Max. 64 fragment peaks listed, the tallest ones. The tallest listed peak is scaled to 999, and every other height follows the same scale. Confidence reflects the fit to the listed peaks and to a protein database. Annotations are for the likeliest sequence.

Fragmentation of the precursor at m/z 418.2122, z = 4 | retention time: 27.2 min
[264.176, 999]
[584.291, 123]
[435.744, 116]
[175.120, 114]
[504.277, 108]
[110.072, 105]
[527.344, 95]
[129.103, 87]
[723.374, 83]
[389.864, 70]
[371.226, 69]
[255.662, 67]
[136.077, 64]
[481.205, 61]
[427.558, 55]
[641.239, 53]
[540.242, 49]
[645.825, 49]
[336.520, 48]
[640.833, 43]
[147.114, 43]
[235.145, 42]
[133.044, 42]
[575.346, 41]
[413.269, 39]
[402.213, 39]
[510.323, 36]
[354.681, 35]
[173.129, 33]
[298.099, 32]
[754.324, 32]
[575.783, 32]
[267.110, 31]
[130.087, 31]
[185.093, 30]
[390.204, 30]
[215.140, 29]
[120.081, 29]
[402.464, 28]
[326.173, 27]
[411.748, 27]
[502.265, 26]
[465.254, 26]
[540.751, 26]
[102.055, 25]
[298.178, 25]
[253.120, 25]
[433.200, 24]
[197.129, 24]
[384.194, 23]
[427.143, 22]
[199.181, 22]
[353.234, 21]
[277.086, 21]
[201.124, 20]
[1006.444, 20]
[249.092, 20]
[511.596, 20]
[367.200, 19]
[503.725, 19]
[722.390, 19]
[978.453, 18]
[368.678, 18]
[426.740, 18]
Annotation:
y1+ +R: 175.120
y4+ +PVR: 527.344
y4++: 264.176
y6++ +VD: 371.226
y7++ +E: 435.744
y8++ +H: 504.277
y8+++: 336.520
y9++ +C(cam): 584.291
y9+++: 389.864
y10++ +L: 640.833
y10+++: 427.558
y11+++ +L: 465.254
b2+ +M(ox)E: 277.086
y3-NH3+: 413.269
y4-NH3+: 510.323
y4-NH3++: 255.662
y7-H2O++: 426.740
y9-NH3++: 575.783
b3-CH4SO+: 326.173
a2+: 249.092
precursor-CH4SO++++: 402.213
int(PV): 197.129
int(HE): 267.110
int(C(cam)H): 298.099
int(PVR): 353.234
int(C(cam)HE): 427.143
int(HEVD): 481.205
Imm-E: 102.055
Imm-H: 110.072
Imm-C(cam): 133.044
y9+++ 13C: 390.204
precursor-CH4SO++++ 13C: 402.464
Call: M(ox)ELLC(cam)HEVDPVRR (confident, 99%)
Elemental formula: C69H116N22O22S2
Precursor error: +7.2 ppm
Residues whose order the peaks leave open: M1-E2, V8-D9, P10-R12

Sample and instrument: Acquired on Orbitrap Fusion ETD with HCD. Sample: chemically synthesised peptides.